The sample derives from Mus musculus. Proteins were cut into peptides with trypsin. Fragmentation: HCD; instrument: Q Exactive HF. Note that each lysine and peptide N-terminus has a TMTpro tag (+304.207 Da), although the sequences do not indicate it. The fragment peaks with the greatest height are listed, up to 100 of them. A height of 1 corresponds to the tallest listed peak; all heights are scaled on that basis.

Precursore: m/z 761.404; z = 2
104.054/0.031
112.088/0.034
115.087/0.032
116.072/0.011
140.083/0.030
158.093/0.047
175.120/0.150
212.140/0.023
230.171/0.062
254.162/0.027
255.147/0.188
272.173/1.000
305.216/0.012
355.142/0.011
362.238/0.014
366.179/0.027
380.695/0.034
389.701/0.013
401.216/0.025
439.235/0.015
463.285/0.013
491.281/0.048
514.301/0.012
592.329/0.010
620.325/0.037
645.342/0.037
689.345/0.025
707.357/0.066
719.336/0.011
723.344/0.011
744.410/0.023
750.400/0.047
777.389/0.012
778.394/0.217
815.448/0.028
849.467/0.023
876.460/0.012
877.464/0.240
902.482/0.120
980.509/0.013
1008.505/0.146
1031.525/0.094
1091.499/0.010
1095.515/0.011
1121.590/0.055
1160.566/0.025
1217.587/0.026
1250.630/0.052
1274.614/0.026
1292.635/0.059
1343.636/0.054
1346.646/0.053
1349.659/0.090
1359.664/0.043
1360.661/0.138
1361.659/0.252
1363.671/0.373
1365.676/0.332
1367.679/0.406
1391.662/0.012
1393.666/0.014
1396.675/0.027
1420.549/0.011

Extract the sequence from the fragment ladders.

The 2+ precursor at m/z 761.404 corresponds to a neutral mass of 1520.793 Da.

Stepping through the y ions from the C-terminus, beginning from water plus a proton (19.018):
y1 175.120: +156.102 = R
y2 272.173: +97.053 = P
y3 401.216: +129.043 = E
y4 514.301: +113.085 = L/I
y5 645.342: +131.041 = M
y6 744.410: +99.068 = V
y7 815.448: +71.038 = A
y8 902.482: +87.034 = S
y9 1031.525: +129.043 = E
y10 1160.566: +129.041 = E
Last y -> MH+ (whole peptide): 361.23 = G with the terminal +304.21

Here is the b series, read from the N-terminus and starting from a proton (1.007):
b1 362.238: +361.231 = G with the terminal +304.21
b2 491.281: +129.043 = E
b3 620.325: +129.044 = E
b4 707.357: +87.032 = S
b5 778.394: +71.037 = A
b6 877.464: +99.070 = V
b7 1008.505: +131.041 = M
b8 1121.590: +113.085 = L/I
b9 1250.630: +129.040 = E
From the final b ion to the full peptide (MH+, water subtracted): 253.16 = a gap consistent with P + R

Answer: the peptide is GEESAVMLEPR, with calculated mass 1520.783 Da. Telling L from I takes more than these masses.

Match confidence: 0.99
Matched peaks: immonium M (104.054) | immonium R-NH3 (112.088) | y1-NH3 (158.093) | y1 (175.120) | y2-H2O (254.162) | y2-NH3 (255.147) | y2 (272.173) | tag ion (305.216) | b1 (362.238) | y3 (401.216) | a2 (463.285) | b2 (491.281) | y4 (514.301) | a3 (592.329) | b3 (620.325) | y5 (645.342) | b4-H2O (689.345) | b4 (707.357) | y6 (744.410) | a5 (750.400) | b5 (778.394) | y7 (815.448) | a6 (849.467) | b6 (877.464) | y8 (902.482) | a7 (980.509) | b7 (1008.505) | y9 (1031.525) | b8 (1121.590) | y10 (1160.566) | b9 (1250.630)